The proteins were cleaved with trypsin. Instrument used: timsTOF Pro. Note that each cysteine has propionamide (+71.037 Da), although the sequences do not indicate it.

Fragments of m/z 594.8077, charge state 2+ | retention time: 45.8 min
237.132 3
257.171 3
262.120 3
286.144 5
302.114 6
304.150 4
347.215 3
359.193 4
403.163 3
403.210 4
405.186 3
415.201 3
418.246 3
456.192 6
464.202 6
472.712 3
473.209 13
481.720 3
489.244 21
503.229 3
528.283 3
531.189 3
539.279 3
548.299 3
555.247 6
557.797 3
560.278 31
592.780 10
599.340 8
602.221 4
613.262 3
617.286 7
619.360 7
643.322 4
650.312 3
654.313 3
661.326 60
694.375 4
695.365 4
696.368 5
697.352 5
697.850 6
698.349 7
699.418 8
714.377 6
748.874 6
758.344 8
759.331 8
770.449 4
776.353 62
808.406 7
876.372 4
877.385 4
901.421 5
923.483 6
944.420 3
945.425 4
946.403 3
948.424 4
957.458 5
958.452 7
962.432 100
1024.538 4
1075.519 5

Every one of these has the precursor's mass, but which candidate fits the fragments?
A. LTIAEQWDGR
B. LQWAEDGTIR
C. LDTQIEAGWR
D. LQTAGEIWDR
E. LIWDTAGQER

Best fit: E

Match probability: 99%
Assignments: {"489.24": "y4", "560.28": "y5", "661.33": "y6", "776.35": "y7", "962.43": "y8", "481.72": "y8²⁺", "1075.52": "y9", "528.28": "b4", "643.32": "y6-H2O", "758.34": "y7-H2O", "759.33": "y7-NH3", "944.42": "y8-H2O", "472.71": "y8-H2O²⁺", "473.21": "y8-NH3²⁺", "302.11": "int WD", "403.16": "int WDT", "945.43": "y8-H2O 13C"}